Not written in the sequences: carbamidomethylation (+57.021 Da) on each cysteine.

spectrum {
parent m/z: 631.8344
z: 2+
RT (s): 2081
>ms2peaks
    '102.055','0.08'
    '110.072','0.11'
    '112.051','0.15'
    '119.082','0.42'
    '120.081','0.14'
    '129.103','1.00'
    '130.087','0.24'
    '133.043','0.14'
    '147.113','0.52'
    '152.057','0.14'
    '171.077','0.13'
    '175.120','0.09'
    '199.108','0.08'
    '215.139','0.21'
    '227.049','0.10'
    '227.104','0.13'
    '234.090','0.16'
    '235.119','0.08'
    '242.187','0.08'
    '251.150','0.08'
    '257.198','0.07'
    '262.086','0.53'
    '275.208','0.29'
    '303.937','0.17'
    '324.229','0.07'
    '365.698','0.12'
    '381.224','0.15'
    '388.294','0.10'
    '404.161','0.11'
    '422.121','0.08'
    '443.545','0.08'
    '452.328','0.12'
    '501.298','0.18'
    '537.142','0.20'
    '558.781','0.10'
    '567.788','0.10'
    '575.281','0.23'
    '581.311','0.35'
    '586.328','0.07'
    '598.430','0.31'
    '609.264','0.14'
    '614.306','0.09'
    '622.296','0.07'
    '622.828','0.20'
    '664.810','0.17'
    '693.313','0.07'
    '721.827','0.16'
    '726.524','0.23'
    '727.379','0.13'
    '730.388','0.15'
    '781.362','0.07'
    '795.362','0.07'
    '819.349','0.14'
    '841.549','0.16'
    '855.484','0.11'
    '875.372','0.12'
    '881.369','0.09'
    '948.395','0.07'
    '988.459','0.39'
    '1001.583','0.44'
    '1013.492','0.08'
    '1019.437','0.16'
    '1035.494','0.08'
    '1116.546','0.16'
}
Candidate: TCCDKPLLKK 99%
Modifications: only the fixed ones; Molecular formula: C53H95N15O16S2; Monoisotopic mass: 1261.6523 Da; Mass error: +1.6 ppm; Backbone bonds with an ion: 8 of 9; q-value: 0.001; Protein match: Albumin (Alb, P07724); Precursor neutral mass: 1261.654 Da; Residues whose order the peaks leave open: P6-L7
Explained peaks: 147.113 y1+, 275.208 y2+, 388.294 y3+, 598.430 y5+, 726.524 y6+, 841.549 y7+, 1001.583 y8+, 501.298 y8++, 581.311 y9++, 262.086 b2+, 422.121 b3+, 537.142 b4+, 875.372 b7+, 988.459 b8+, 1116.546 b9+, 558.781 b9++, 129.103 y1-H2O+, 130.087 y1-NH3+, 257.198 y2-H2O+, 234.090 a2+, 622.828 p-H2O++, 242.187 int(LK), 324.229 int(PLL), 404.161 int(CDK), 133.043 imm C(cam)

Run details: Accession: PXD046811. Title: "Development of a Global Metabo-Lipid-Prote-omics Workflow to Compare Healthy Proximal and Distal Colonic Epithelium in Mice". In terms of species, the sample is from Mus musculus. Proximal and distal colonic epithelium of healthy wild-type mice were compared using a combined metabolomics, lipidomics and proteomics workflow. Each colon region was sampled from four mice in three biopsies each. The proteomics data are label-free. Recorded for this sample: genotype: wild type; health: healthy. Enzymatic digestion was performed using trypsin. MS2 spectra: HCD, acquired on Q Exactive HF-X.